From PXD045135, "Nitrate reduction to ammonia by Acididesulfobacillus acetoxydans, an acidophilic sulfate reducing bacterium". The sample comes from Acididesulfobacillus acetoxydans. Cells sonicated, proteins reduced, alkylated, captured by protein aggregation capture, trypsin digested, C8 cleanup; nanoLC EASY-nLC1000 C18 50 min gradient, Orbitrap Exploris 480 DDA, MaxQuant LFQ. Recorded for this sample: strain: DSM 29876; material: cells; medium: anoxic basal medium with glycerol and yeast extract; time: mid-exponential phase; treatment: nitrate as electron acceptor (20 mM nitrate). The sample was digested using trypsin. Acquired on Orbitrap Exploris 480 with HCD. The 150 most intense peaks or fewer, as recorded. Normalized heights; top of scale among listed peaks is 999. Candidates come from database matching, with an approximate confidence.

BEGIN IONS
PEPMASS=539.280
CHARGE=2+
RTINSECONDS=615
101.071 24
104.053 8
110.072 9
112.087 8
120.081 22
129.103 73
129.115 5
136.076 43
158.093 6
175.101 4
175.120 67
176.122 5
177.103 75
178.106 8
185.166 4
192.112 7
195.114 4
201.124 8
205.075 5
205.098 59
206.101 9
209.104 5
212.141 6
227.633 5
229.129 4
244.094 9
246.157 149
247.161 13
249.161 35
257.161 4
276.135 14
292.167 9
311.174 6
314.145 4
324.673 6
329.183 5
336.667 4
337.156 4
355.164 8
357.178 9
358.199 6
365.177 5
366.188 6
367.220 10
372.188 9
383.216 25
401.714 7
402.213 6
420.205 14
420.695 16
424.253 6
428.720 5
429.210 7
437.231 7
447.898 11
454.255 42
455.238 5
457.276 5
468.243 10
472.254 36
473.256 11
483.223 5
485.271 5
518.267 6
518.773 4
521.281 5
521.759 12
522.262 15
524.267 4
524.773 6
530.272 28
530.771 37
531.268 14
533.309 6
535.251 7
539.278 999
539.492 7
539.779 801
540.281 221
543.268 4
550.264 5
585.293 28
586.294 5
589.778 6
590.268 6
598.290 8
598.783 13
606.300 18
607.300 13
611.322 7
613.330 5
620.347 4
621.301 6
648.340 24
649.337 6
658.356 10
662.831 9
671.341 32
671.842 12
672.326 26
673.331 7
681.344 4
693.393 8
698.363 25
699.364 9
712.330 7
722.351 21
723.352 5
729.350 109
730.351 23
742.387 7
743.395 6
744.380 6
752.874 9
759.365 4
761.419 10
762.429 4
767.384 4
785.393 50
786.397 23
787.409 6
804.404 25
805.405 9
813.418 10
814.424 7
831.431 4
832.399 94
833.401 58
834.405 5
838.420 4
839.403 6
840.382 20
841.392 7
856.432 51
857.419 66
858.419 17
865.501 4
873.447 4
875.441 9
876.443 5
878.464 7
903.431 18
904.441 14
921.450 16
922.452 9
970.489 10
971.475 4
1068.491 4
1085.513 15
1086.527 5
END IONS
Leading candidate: GFASSRPEAR (confidence 99%)
PTMs: none; Formula: C45H72N16O15; Calculated mass: 1076.5363 Da; Explained intensity: 71%; Cleavages seen: 6 of 9; Precursor neutral mass: 1076.545 Da; Residues the ladder does not order: G1-F2, S5-R6, P7-E8
Ions assigned: y1 (175.120); y2 (246.157); y4 (472.254); y6^2 (358.199); y7^2 (401.714); y8^2 (437.231); b2 (205.098); b3 (276.135); b6 (606.300); b8 (832.399); b9 (903.431); y1-NH3 (158.093); y2-NH3 (229.129); y6-NH3 (698.363); y7-NH3 (785.393); y8-NH3 (856.432); y8-NH3^2 (428.720); a2 (177.103); a8 (804.404); a9 (875.441); precursor-H2O^2 (530.272); precursor^2 (539.278); int ASSR (402.213); immonium R-NH3 (112.087); immonium F (120.081); immonium R (129.115); y1 isotope (176.122); a2 isotope (178.106); b2 isotope (206.101); y2 isotope (247.161); y4 isotope (473.256); precursor-H2O^2 isotope (530.771); precursor-H2O^2 2nd isotope (531.268); precursor^2 isotope (539.779); precursor^2 2nd isotope (540.281); b6 isotope (607.300); y6-NH3 isotope (699.364); y7-NH3 isotope (786.397); a8 isotope (805.405); b8 isotope (833.401); b8 2nd isotope (834.405); a9 isotope (876.443); b9 isotope (904.441)